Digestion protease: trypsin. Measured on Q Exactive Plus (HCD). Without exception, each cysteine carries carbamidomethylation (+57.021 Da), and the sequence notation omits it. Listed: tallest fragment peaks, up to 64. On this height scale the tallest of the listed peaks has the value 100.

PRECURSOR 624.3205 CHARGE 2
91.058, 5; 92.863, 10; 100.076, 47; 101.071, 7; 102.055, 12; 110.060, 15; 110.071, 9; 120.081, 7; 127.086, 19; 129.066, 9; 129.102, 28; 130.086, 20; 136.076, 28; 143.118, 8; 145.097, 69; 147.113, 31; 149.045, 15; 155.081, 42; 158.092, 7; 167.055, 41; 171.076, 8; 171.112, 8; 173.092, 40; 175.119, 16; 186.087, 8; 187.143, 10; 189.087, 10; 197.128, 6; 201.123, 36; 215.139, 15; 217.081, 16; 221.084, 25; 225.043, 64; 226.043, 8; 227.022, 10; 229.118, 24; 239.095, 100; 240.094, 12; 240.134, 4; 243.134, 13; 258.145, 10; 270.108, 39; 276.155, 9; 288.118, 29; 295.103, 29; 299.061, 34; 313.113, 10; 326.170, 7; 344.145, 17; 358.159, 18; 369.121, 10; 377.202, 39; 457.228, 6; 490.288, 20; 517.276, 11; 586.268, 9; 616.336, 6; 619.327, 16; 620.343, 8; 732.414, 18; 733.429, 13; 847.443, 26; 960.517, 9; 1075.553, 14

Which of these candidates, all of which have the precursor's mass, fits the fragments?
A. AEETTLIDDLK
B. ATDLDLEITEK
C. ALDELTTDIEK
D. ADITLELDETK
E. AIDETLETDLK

The peptide is ATDLDLEITEK (B).

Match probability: 0.99
What each peak is: y1 (147.113), y2 (276.155), y3 (377.202), y4 (490.288), y5 (619.327), y6 (732.414), y7 (847.443), y8 (960.517), y9 (1075.553), b2 (173.092), b3 (288.118), y1-H2O (129.102), y1-NH3 (130.086), y2-H2O (258.145), b2-H2O (155.081), b3-H2O (270.108), a2 (145.097), int DLD (344.145), int DLE (358.159), int DLDL (457.228), Imm-E (102.055)